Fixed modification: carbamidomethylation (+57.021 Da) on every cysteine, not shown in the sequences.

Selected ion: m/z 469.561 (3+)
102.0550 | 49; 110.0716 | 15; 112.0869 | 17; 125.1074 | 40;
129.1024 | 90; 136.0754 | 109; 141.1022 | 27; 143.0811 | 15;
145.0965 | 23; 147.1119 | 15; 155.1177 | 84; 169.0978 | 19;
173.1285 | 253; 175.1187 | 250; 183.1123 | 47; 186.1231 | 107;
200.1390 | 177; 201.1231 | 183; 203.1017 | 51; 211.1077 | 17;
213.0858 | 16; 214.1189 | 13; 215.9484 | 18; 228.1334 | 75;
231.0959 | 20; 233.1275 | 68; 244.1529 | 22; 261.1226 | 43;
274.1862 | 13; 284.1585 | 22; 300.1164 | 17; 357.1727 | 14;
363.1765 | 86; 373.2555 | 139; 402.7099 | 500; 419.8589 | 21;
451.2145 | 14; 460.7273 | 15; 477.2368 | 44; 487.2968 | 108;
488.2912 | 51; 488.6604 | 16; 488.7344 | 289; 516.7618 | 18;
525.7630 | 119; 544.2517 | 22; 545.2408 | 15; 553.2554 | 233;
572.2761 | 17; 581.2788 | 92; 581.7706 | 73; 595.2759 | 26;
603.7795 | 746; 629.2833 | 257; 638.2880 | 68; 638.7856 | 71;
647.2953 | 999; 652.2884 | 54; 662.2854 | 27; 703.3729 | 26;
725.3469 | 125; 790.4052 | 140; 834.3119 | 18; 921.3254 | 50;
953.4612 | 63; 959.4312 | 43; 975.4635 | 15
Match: LSTEGDCRDVVR [99%]
Theoretical neutral mass: 1405.6620 Da; Intensity explained: 62%; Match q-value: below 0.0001; From protein: Chitin-binding type-2 domain-containing protein (100122740, A0A7M7HDI1); Protein's organism: Nasonia vitripennis; Measured neutral mass: 1405.661 Da
Peaks accounted for: 102.0550 immonium E; 112.0869 immonium R-17; 173.1285 a2; 175.1187 y1; 183.1123 b2-18; 201.1231 b2; 203.1017 internal TE-28; 213.0858 internal TE-18; 231.0959 internal TE; 274.1862 y2; 284.1585 b3-18; 373.2555 y3; 402.7099 y6^2; 451.2145 y7-18^2; 488.7344 y8^2; 544.2517 y9-18^2; 553.2554 y9^2; 603.7795 y10^2; 638.2880 y11-18^2; 638.7856 y11-17^2; 647.2953 y11^2; 959.4312 y8-17

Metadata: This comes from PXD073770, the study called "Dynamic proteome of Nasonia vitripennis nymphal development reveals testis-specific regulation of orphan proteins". Sample from Nasonia vitripennis. Proteins were digested with trypsin. Spectra were acquired on Q Exactive HF.